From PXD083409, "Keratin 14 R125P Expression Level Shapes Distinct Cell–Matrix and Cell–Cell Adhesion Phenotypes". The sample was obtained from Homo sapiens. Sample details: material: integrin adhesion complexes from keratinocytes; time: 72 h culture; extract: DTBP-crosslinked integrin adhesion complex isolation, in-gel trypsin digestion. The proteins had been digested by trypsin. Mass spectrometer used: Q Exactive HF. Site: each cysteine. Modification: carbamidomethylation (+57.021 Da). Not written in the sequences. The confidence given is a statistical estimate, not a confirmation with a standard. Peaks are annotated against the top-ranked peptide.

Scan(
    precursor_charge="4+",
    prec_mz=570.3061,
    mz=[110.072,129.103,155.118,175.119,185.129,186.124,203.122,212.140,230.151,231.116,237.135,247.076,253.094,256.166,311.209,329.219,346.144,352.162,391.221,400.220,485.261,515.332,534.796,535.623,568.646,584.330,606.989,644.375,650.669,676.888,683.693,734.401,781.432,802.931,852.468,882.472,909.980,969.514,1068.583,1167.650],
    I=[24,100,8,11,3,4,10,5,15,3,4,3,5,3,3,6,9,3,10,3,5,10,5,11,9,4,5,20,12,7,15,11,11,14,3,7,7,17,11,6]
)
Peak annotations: {"immonium H": 110.072, "y1": 175.119, "int. GK": 186.124, "int. VM-CO": 203.122, "b2-H2O": 212.140, "b2": 230.151, "int. VM": 231.116, "int. VH": 237.135, "int. MD": 247.076, "int. HD": 253.094, "b3-H2O": 311.209, "b3": 329.219, "int. VMD": 346.144, "int. DVH": 352.162, "y6^2": 391.221, "int. DGKV": 400.220, "y8^2": 485.261, "y4": 515.332, "y9^2": 534.796, "y14^3": 535.623, "y15^3": 568.646, "y10^2": 584.330, "y16^3": 606.989, "y5": 644.375, "y17^3": 650.669, "y12^2": 676.888, "y18^3": 683.693, "y13^2": 734.401, "y6": 781.432, "y14^2": 802.931, "y15^2": 852.468, "y16^2": 909.980, "y8": 969.514, "y9": 1068.583, "y10": 1167.650}
Proposed sequence: TKVMDVHDGKVVSTHEQVLR
How sure: 99%
Modified residues: none | Chemical formula: C97H164N30O31S | Calculated monoisotopic mass: 2277.1899 Da | Precursor mass error: +2.3 ppm | Bonds covered: 14 of 19 | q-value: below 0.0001 | Organism: Homo sapiens | Residues the ladder does not order: T1-K2, G9-K10, S13-T14, Q17-L19